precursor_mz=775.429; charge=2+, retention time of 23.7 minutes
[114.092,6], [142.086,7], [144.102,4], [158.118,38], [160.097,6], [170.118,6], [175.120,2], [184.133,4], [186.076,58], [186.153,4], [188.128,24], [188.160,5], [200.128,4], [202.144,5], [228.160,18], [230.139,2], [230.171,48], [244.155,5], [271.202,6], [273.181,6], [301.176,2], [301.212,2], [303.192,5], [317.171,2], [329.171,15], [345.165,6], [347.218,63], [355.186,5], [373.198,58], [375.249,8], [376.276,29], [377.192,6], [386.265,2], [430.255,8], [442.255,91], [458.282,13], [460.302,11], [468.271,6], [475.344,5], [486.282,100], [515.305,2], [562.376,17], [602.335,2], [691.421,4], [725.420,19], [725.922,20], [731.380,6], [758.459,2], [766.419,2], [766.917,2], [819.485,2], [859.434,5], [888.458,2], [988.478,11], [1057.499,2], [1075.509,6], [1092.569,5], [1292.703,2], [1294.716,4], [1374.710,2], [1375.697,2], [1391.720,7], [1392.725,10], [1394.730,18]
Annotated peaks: 230.171 (intact tag), 376.276 (y(1)), 562.376 (y(3)), 458.282 (b(1)), 988.478 (b(6)), 731.380 (b(4)), 1075.509 (b(7)), 859.434 (b(5)), 475.344 (y(2)), 1092.569 (y(8)), 691.421 (y(4)), 602.335 (b(3)), 766.917 (precursor-NH3^2+), 1057.499 (b(7)-H2O), 515.305 (b(2)), 819.485 (y(5)), 766.419 (precursor-H2O^2+)
Ranking:
- [TMT6plex]-K[Succinyl]GSEQESVK[TMT6plex]: 40%
- other: 60%
Precursor neutral mass: 1548.843 Da

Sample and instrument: Species sampled: Mus musculus. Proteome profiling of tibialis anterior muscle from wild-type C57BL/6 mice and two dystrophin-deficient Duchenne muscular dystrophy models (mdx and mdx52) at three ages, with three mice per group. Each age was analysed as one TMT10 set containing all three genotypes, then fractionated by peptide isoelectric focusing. Proteins were subjected to digestion with trypsin. Instrument: Q Exactive, HCD.